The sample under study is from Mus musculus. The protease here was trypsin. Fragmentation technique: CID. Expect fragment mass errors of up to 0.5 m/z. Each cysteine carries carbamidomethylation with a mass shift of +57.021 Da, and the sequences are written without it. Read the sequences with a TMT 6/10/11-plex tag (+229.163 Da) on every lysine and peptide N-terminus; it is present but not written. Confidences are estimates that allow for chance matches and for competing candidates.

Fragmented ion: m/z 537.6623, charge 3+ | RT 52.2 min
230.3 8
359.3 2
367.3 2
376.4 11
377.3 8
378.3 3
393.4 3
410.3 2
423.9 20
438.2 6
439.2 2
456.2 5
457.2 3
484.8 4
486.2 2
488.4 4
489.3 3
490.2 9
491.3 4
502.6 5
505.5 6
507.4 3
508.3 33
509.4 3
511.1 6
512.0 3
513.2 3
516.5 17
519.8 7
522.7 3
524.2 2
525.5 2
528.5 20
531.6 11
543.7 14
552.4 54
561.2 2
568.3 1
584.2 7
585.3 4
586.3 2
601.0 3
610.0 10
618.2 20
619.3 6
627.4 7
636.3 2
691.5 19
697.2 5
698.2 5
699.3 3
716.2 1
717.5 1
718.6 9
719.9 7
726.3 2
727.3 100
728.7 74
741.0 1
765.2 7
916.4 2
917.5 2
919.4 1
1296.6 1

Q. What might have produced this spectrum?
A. {"YDQELKK": "very strong"}

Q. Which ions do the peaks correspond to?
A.
| m/z | ion |
|---|---|
| 376.4 | y1 |
| 423.9 | y3(2+) |
| 488.4 | y4(2+) |
| 552.4 | y5(2+) |
| 393.4 | b1 |
| 508.3 | b2 |
| 636.3 | b3 |
| 765.2 | b4 |
| 601.0 | y6-H2O(2+) |
| 490.2 | b2-H2O |
| 543.7 | y5-H2O(2+) or y5-NH3(2+) |
| 618.2 | b6(2+) or b3-H2O |
| 531.6 | precursor-H2O(3+) |
| 491.3 | b2-H2O 13C |
| 509.4 | b2 13C |

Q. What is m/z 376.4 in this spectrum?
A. The ion y1 gives the peak at m/z 376.4; it corresponds to the last residue (K), charge 1+.

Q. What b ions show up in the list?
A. b1, b2, b3 and b4.

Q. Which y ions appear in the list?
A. y1, y3, y4 and y5.